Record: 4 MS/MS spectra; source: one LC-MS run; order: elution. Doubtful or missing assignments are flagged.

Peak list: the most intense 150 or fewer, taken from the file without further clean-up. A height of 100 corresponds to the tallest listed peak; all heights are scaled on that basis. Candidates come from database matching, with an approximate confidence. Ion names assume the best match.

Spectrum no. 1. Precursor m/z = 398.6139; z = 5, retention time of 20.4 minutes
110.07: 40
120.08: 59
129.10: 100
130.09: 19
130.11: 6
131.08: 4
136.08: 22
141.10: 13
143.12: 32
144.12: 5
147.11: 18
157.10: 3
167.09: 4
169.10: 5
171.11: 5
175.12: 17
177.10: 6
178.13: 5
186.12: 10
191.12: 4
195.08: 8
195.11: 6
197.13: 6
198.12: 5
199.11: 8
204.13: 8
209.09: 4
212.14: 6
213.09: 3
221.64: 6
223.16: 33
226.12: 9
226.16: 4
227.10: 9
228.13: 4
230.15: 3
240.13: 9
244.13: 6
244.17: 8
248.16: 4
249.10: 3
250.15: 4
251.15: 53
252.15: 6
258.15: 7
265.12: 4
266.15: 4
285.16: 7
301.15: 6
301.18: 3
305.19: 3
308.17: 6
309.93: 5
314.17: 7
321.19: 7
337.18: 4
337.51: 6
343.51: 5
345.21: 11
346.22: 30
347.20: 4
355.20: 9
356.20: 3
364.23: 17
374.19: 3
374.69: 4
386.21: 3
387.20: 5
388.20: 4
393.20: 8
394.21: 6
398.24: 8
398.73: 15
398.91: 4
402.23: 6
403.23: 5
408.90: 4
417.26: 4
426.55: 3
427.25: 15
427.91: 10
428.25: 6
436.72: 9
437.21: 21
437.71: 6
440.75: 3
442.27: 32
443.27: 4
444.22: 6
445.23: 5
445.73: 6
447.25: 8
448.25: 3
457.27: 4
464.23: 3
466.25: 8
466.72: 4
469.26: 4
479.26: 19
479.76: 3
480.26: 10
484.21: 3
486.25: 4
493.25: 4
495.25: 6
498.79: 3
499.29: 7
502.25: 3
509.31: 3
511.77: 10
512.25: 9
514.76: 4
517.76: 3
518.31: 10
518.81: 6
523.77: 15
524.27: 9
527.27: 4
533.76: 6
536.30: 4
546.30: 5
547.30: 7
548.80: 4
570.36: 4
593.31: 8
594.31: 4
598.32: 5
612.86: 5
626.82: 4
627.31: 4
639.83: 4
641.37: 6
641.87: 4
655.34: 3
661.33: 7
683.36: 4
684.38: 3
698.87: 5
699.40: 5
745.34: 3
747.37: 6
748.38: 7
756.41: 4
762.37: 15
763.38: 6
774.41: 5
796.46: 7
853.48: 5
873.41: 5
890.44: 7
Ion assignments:
129.10  y1-H2O+
251.15  b2+
110.07  imm H
223.16  a2+
442.27  y4+
346.22  b3-H2O+
479.26  b4+
130.09  y1-NH3+
147.11  y1+
364.23  b3+
427.25  y7++
345.21  y3+
427.91  y11+++
240.13  b4++
466.25  y12+++
593.31  b5+
285.16  y7+++
428.25  y11+++ iso1
252.15  b2+ iso1
641.37  y11++
130.11  y1-H2O+ iso1
221.64  y4++
301.15  internal-DGK
853.48  y7+
612.86  y10++
698.87  y12++
408.90  y10+++
248.16  y2+
570.36  y5+
548.80  y9++
594.31  b5+ iso1
641.87  y11++ iso1
756.41  y6+
443.27  y4+ iso1
230.15  y2-H2O+
Sequence: HLLDNDGKDKPE(+57.02)KPPTK
Match probability: 50%
Other candidates: HLLDNDGKD(+57.02)KPEKPPTK [15%]; HLLDNDGKDK(+57.02)PEKPPTK [5%]

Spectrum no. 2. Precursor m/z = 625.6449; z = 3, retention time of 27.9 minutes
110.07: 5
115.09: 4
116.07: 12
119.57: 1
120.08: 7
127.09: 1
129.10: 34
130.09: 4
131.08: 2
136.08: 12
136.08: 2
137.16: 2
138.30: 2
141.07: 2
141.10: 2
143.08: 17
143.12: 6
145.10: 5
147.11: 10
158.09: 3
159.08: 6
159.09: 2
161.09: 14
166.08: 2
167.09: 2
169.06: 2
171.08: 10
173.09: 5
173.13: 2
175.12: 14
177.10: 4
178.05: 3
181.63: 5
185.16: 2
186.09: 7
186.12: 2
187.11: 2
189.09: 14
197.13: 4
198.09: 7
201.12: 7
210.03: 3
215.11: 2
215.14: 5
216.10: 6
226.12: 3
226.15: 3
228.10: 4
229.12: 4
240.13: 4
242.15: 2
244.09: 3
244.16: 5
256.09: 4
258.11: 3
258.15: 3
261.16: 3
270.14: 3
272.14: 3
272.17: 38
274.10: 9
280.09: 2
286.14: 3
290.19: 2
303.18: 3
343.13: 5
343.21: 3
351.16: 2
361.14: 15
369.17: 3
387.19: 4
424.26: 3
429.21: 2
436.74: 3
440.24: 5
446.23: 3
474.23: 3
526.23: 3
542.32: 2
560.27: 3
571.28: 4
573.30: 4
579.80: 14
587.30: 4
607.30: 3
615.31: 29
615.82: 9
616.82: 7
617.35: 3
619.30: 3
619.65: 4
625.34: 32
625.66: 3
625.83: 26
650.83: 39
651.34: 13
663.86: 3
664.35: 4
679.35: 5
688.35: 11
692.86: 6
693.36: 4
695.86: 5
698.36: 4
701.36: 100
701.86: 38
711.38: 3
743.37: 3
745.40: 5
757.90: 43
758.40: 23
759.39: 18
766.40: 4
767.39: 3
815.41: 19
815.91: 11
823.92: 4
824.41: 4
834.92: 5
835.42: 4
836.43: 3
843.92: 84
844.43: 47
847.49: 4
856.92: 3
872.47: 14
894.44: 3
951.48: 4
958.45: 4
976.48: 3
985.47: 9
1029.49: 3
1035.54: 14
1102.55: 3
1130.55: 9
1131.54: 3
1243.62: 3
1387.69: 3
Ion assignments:
701.36  y13++
843.92  y16++
844.43  y16++ iso1
757.90  y14++
650.83  y12++
272.17  y2+
701.86  y13++ iso1
615.31  y11++
758.40  y14++ iso1
815.41  y15++
143.08  internal-AA
361.14  b4+
189.09  b2+
161.09  a2+
579.80  y10++
175.12  y1+
651.34  y12++ iso1
815.91  y15++ iso1
171.08  b2-H2O+
274.10  internal-TGD
985.47  y8-NH3+
615.82  y11++ iso1
201.12  internal-VT
159.08  internal-TG
173.09  internal-TA
834.92  y16-H2O++
145.10  internal-TA-CO
215.14  internal-IT
343.13  b4-H2O+
698.36  y6-NH3+
115.09  internal-AA-CO
229.12  internal-DI
197.13  internal-IT-H2O
240.13  internal-GVT-H2O
256.09  internal-TGD-H2O
387.19  internal-VTE(+57.02)
571.28  y10-NH3++
228.10  b3-H2O+
835.42  y16-H2O++ iso1
369.17  internal-VTE(+57.02)-H2O
286.14  internal-GDI
158.09  y1-NH3+
258.15  internal-GVT
258.11  internal-E(+57.02)A
173.13  internal-VT-CO
141.07  internal-TG-H2O
131.08  internal-TG-CO
Sequence: STGDITAAGVTE(+57.02)ASREPR
Match probability: 75%

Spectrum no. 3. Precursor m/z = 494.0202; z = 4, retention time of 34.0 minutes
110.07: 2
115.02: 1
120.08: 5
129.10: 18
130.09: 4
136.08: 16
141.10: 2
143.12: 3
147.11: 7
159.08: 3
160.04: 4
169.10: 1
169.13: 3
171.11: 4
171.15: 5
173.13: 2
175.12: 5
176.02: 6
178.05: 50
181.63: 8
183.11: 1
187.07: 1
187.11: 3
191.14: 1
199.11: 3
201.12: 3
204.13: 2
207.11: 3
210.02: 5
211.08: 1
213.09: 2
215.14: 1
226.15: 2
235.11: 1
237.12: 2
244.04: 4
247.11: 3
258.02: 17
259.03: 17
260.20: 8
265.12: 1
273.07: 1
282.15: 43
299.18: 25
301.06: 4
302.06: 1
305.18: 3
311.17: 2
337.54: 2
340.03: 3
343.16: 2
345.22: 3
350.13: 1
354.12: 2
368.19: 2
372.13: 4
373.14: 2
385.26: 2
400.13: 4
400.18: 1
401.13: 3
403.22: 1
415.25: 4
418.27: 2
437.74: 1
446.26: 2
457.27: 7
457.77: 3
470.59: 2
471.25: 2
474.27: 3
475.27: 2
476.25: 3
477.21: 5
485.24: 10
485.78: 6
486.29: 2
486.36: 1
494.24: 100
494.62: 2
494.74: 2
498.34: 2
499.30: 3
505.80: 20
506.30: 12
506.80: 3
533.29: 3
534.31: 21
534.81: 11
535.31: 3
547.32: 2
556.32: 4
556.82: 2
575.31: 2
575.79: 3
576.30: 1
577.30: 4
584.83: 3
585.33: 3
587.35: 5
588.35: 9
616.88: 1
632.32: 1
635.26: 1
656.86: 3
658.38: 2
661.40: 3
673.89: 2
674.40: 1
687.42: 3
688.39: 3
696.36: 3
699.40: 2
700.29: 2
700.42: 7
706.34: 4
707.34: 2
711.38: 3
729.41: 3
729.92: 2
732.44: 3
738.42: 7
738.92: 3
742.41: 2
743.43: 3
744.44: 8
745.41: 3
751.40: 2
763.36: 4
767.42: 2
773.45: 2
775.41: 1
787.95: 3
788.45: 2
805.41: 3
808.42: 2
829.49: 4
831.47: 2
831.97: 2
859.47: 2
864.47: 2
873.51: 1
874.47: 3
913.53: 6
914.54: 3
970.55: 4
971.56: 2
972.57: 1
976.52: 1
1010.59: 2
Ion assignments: none
Sequence: none found

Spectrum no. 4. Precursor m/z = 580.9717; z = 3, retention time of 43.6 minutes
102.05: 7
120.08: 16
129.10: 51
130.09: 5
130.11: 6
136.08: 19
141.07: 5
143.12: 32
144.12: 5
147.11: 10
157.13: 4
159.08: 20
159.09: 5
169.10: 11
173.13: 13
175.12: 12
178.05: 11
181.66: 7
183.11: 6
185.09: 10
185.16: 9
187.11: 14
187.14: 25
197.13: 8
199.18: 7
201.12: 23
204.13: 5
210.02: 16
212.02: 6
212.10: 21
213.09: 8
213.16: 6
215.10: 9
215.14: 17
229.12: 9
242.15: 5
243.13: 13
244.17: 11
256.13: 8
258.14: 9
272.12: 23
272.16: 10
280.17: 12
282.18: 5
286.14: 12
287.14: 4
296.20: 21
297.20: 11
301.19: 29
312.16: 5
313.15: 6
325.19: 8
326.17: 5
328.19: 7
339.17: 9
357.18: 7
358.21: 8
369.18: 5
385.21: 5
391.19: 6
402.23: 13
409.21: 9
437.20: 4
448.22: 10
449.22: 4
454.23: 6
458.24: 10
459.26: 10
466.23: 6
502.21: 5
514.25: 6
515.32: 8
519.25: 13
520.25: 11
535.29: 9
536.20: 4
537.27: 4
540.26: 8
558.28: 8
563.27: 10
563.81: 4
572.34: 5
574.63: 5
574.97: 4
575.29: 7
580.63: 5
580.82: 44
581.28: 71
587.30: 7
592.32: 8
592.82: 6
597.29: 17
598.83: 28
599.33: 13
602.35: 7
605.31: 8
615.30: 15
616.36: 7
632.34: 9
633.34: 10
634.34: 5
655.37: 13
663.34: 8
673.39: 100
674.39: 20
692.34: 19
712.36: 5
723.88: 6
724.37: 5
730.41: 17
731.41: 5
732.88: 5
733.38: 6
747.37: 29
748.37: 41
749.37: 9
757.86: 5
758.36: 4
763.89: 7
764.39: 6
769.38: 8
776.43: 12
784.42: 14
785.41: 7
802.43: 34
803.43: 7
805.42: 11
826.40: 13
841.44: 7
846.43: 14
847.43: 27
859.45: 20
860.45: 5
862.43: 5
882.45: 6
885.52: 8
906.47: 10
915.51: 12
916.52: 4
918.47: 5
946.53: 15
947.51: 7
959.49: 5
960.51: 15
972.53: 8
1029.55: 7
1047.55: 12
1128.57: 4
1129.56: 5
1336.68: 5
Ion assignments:
673.39  y7+
129.10  a1+
802.43  y8+
301.19  y3+
272.12  b2+
674.39  y7+ iso1
597.29  b5-H2O+
615.30  b5+
784.42  y8-H2O+
402.23  y4+
826.40  b7+
655.37  y7-H2O+
915.51  y9+
244.17  y2+
272.16  internal-GTL
147.11  y1+
339.17  internal-NLE-H2O
256.13  internal-TGP
515.32  y5+
325.19  internal-PNL
102.05  imm E
803.43  y8+ iso1
616.36  y6+
587.30  a5+
785.41  y8-NH3+
575.29  precursor-NH3+++
1029.55  y10+
357.18  internal-NLE
514.25  b4+
130.11  a1+ iso1
313.15  internal-TPN
385.21  b3+
130.09  y1-NH3+
916.52  y9+ iso1
563.81  y11++
Sequence: (+57.02)-VDIETPNLEGTLTGPK
Match probability: 30%
Other candidates: VDIE(+57.02)TPNLEGTLTGPK [25%]; VDIETPNLE(+57.02)GTLTGPK [10%]; VD(+57.02)IETPNLEGTLTGPK [10%]

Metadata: Taxon: Mus musculus. Experimental condition: material: keratinocytes; genotype: Cre-inducible TurboID-MAP3K1 transgenic. The sample was digested using trypsin. Spectra from Orbitrap Eclipse, fragmentation method HCD.